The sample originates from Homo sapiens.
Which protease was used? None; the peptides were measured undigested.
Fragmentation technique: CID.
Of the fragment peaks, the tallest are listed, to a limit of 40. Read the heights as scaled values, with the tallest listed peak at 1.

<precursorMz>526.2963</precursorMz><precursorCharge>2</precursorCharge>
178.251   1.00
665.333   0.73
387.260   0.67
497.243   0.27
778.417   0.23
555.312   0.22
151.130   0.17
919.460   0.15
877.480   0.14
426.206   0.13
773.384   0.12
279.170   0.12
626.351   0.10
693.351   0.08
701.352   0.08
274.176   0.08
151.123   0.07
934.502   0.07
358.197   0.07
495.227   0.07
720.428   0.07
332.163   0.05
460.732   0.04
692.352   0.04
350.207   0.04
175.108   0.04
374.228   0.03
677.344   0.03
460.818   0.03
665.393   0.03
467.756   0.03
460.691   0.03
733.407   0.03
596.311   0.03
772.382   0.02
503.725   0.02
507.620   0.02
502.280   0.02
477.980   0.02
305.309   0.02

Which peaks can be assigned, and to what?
{"y2": 175.108, "y3": 274.176, "y4": 387.260, "y7": 720.428, "b3": 332.163, "b4": 495.227, "b6": 665.333, "b7": 778.417, "b8": 877.480, "b9": 934.502}

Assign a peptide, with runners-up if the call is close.
AM[Oxidation]IYGLIVGV (prob. 0.99)